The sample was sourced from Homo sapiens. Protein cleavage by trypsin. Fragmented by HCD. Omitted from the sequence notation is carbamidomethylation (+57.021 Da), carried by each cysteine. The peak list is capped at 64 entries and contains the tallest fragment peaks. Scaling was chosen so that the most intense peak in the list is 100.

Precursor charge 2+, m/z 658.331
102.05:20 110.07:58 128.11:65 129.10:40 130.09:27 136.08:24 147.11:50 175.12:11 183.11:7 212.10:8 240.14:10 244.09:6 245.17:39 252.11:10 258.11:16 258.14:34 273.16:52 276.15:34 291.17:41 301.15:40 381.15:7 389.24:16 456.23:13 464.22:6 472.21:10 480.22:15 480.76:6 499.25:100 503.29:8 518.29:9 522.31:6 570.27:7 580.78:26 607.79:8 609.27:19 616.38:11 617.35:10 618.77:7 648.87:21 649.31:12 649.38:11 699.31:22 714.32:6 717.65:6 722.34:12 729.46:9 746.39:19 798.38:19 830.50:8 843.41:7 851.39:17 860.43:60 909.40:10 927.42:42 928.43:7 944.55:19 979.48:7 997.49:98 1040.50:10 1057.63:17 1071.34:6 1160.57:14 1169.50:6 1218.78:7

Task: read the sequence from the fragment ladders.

In neutral form, the 2+ precursor at m/z 658.331 has a mass of 1314.647 Da.

y ladder as read from the C-terminus, with water plus a proton (19.018) as the base:
y1 147.11: +128.09 = K
y2 276.15: +129.04 = E
y3 389.24: +113.09 = L/I
y4 518.29: +129.05 = E
y5 617.35: +99.06 = V
y6 746.39: +129.04 = E
y7 860.43: +114.04 = N
y8 997.49: +137.06 = H
The whole peptide (MH+) lies 318.16 above the last y ion, matching an unresolved gap

b ions: N-terminus first, starting mass one proton (1.007):
b(n) 456.23: +455.22 = an unresolved gap
b(n) 699.31: +243.08 = possibly D + Q, or E + N
b(n) 798.38: +99.07 = V
b(n) 927.42: +129.04 = E
b(n) 1040.50: +113.08 = L/I
Subtract the last b ion from the whole peptide (MH+, less water): 257.14 = possibly E + K, or R + T

These singly charged ions give only part of the sequence: (318.16 Da)HNEVELEK. Each L may be isoleucine.

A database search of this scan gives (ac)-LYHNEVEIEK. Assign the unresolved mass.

(ac)-LY accounts for the 318.16 gap (calc. 318.158).
Peptide mass: 1314.646 Da (calculated).

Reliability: 0.99
Peak assignments: 102.05 [immonium E] | 110.07 [immonium H] | 128.11 [a1] | 129.10 [y1-18] | 130.09 [y1-17] | 136.08 [immonium Y] | 147.11 [y1] | 252.11 [internal HN] | 258.14 [y2-18] | 276.15 [y2] | 291.17 [a2] | 301.15 [b2-18] | 381.15 [internal HNE] | 389.24 [y3] | 456.23 [b3] | 472.21 [internal NEVE] | 499.25 [y8^2+] | 518.29 [y4] | 580.78 [y9^2+] | 617.35 [y5] | 699.31 [b5] | 746.39 [y6] | 798.38 [b6] | 843.41 [y7-17] | 860.43 [y7] | 927.42 [b7] | 979.48 [y8-18] | 997.49 [y8] | 1040.50 [b8]